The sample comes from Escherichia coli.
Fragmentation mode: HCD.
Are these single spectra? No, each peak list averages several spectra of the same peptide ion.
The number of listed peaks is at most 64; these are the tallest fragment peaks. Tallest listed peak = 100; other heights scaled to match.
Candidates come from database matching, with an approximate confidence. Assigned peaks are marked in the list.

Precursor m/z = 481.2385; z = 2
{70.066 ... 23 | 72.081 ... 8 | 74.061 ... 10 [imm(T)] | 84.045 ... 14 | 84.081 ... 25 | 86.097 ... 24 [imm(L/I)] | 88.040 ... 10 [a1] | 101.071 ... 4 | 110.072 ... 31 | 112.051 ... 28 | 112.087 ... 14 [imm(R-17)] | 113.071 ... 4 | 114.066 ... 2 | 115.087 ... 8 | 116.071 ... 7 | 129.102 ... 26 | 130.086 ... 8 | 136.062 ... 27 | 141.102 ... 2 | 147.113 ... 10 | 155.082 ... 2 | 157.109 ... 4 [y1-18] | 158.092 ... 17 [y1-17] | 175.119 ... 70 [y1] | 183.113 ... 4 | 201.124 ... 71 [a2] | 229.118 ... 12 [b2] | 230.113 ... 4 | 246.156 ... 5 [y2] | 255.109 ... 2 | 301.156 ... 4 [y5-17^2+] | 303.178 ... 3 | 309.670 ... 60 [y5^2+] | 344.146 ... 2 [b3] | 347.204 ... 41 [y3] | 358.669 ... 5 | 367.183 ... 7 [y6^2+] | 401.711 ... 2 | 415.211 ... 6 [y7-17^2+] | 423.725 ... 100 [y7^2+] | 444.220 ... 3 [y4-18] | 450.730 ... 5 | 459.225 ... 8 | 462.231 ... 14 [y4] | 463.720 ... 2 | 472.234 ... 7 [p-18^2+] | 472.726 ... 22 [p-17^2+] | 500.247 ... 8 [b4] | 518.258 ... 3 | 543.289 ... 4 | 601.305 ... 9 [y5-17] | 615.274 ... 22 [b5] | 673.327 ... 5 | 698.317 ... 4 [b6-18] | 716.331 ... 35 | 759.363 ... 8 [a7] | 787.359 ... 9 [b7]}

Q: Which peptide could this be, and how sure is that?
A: DLDRDTAR [0.99]

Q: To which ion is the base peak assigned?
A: At m/z 423.725 the ion is y7^2+, which denotes the last 7 residues (LDRDTAR), charge 2+.

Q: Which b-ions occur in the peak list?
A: b2, b3, b4, b5 and b7.